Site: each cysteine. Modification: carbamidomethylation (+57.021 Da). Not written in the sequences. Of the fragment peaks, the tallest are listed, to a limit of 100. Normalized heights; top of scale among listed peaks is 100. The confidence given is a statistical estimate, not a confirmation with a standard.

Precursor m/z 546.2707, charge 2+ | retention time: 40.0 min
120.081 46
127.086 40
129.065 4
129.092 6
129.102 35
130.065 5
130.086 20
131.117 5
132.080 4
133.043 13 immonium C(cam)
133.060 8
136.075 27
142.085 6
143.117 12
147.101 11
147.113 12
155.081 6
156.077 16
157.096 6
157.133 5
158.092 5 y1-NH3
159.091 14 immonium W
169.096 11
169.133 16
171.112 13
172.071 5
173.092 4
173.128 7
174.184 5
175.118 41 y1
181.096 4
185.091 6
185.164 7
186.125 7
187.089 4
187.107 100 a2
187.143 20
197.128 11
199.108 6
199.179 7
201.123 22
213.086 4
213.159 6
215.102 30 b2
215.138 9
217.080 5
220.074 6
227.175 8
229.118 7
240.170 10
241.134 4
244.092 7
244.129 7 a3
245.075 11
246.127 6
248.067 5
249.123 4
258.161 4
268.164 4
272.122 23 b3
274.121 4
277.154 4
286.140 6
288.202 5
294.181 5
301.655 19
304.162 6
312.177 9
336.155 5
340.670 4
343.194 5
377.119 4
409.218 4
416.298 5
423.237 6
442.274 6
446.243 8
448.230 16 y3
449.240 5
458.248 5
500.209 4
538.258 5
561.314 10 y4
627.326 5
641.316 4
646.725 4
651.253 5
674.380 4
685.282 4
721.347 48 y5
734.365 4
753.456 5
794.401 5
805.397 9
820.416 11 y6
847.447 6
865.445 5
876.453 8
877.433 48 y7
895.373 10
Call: DVGVCLSWR, 98%
Modified residues: only the fixed ones
Chemical formula: C47H74N14O14S
Calculated monoisotopic mass: 1090.5230 Da
Error: +3.6 ppm
Matched intensity: 33%
Bond coverage: 6 of 8
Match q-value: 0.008
Protein: Mucin-2 (Muc5b, E9Q5I3)
Neutral mass: 1090.527 Da
Order not shown by the fragments: D1-V2, S7-W8

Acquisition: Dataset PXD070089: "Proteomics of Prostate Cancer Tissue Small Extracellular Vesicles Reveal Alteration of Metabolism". Species sampled: Mus musculus. Recorded for this sample: material: prostate tissue small extracellular vesicles; extract: ultracentrifugation with iodixanol density cushion. Protein cleavage by trypsin. Spectra were acquired by HCD fragmentation; the instrument was Q Exactive HF.